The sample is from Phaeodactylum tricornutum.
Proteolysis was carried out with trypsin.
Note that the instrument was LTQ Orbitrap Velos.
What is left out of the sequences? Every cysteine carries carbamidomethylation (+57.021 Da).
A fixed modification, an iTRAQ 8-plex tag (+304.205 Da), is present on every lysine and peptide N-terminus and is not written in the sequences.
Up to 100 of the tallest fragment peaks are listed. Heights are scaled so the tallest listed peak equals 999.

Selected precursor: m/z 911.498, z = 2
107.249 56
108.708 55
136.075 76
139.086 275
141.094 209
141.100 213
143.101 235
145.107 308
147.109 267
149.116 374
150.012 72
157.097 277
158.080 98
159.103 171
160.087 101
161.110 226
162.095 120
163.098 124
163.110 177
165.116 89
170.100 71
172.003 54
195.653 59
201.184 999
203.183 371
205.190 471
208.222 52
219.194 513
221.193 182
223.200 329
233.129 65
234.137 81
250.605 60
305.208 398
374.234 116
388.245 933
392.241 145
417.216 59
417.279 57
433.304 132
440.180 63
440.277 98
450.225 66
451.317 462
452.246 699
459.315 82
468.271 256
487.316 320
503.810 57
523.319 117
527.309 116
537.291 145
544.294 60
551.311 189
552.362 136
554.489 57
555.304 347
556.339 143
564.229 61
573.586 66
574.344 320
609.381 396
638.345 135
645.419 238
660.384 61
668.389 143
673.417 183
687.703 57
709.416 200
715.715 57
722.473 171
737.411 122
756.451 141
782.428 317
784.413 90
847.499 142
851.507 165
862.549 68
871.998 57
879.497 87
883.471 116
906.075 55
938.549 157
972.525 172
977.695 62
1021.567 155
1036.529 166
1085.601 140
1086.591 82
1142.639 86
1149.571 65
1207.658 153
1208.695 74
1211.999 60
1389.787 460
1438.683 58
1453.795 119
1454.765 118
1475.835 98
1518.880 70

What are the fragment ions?
y1 +K = 451.317; y2 +T = 552.362; y3 +G = 609.381; y4 +L = 722.473; y5 +E = 851.507; y6 +S = 938.549; b1 +M[Oxidation] = 452.246; b2 +V = 551.311; b3 +S = 638.345; b4 +V = 737.411; y1-H2O = 433.304; b2-CH4SO = 487.316; b3-CH4SO = 574.344; b4-CH4SO = 673.417; b7-CH4SO = 1036.529; a2 = 523.319; a4 = 709.416; prec-CH4SO²⁺ = 879.497

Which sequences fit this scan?
M[Oxidation]VSVM[Oxidation]SELGTK
Estimated probability: 0.99

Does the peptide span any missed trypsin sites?
No.